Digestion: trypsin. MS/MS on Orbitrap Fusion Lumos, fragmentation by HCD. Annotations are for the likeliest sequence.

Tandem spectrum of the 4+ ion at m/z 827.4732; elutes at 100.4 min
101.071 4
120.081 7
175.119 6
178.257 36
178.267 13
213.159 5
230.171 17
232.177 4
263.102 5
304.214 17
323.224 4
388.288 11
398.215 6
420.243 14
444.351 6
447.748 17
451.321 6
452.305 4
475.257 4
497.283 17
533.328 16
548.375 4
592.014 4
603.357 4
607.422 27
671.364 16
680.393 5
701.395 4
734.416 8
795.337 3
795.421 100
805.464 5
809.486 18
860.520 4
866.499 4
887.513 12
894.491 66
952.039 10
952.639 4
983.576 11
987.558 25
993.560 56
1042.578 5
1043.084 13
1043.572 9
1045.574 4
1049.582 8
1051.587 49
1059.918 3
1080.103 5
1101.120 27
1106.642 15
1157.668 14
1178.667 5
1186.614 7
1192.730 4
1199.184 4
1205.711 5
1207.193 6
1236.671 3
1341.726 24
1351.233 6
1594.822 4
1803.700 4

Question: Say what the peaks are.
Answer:
mz,ion
101.071,immonium Q
120.081,immonium F
175.119,y1
213.159,internal VI
263.102,internal FD
304.214,y2^2+
420.243,b1
475.257,internal LFDV
533.328,b2
592.014,y9^3+
607.422,y2
671.364,y8^2+
680.393,b3
701.395,y12^3+
734.416,y13^3+
795.421,b4
866.499,a5
887.513,y9^2+
894.491,b5
952.039,y10^2+
987.558,y11^2+
993.560,b6
1042.578,y12-H2O^2+
1051.587,y12^2+
1101.120,y13^2+
1106.642,b7
1157.668,y14^2+
1205.711,b8
1207.193,y15^2+
1341.726,y8

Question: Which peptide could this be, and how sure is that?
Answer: [+304.2071]-DLFDVVIVQAEK[+304.2071]PNFFNDK[+304.2071]R - 99%

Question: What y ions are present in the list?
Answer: y1, y2, y8, y9, y10, y11, y12, y13, y14 and y15.

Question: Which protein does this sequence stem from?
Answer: 5'-nucleotidase domain-containing protein 3 (Nt5dc3, Q3UHB1), residues 318 to 337; the same sequence is also encoded elsewhere (other genes: 1).

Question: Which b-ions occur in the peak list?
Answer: b1, b2, b3, b4, b5, b6, b7 and b8.

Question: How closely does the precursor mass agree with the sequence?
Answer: From the calculated m/z, 827.4721, an error of +1.3 ppm follows.